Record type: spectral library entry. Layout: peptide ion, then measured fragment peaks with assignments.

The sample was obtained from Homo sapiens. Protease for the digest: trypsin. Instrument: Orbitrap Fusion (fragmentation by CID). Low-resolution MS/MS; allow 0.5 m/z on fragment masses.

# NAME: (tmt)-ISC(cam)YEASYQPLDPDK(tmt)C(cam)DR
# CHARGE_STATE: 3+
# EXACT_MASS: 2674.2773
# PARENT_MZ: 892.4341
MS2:
404.4,240 <y4^2+>
414.6,64
501.6,50
510.4,1000 <y6^2+>
512.0,27
590.3,26 <b3>
633.4,40
673.1,120 <y9^2+>
719.3,28
725.3,36 <a4>
728.5,30
753.3,33 <b4>
770.8,80
807.4,39 <y4>
827.4,25
829.4,24
838.2,39
839.1,42
845.2,80
846.4,38
856.4,40
860.3,70
861.1,35
862.1,97 <y12^2+>
863.1,28
864.1,40
865.4,223
867.5,109
868.5,33
871.0,59
874.5,56
877.7,87 <b13^2+>
878.4,45
880.7,32
882.3,60 <b5>
883.6,53
945.4,43
946.2,28
947.0,26
953.6,86 <b6 or y14-NH3^2+>
965.2,37
966.2,39
1019.3,121 <y6>
1020.5,35 <y6 13C>
1022.2,41
1040.2,60 <b7>
1058.6,25
1121.5,28
1137.1,85
1166.9,80 <y17^2+>
1185.2,30
1203.7,84 <b8>
1251.3,229 <b17^2+>
1259.8,103
1261.0,43
1301.0,49
1331.5,110 <b9>
1332.5,48 <b9 13C>
1344.6,94 <y9>
1345.6,39 <y9 13C>
1370.0,70
1656.8,331 <b12>
1657.8,192 <b12 13C>
1868.4,40
$$$$
Match probability: 99%

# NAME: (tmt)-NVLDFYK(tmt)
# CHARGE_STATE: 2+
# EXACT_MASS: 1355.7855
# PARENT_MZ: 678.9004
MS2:
230.3,113
316.3,40 <a1>
344.3,204 <b1>
376.4,212 <y1>
415.4,122 <a2>
443.4,210 <b2>
444.4,46 <b2 13C>
475.3,71
522.9,50
539.3,143 <y2 or b3-NH3>
556.9,213
574.6,50
588.6,123
600.8,118
602.7,64
617.3,139
622.5,120
626.9,87
629.8,100
643.6,193
645.2,42
647.0,130
648.1,52
649.7,122
652.2,237
654.4,68 <b4-NH3>
656.1,72
657.8,1000
661.2,184
663.0,214
664.5,290
666.3,66
667.2,55
668.1,80
670.1,333 <prec-H2O^2+>
671.3,574 <b4>
672.5,106 <b4 13C>
686.5,700 <y3>
689.2,66
707.6,81
711.3,42
722.3,59
760.9,47
772.0,98
784.1,48
801.7,353 <y4>
818.5,156 <b5>
852.3,43
865.5,135
903.8,54
914.3,253
915.4,51
939.0,73
940.0,75
941.1,55
981.2,83
1013.5,158 <y6>
1127.3,77
1198.3,129
1199.3,249
1200.4,126
1201.3,87
1202.3,147
1203.7,46
$$$$
Match probability: 99%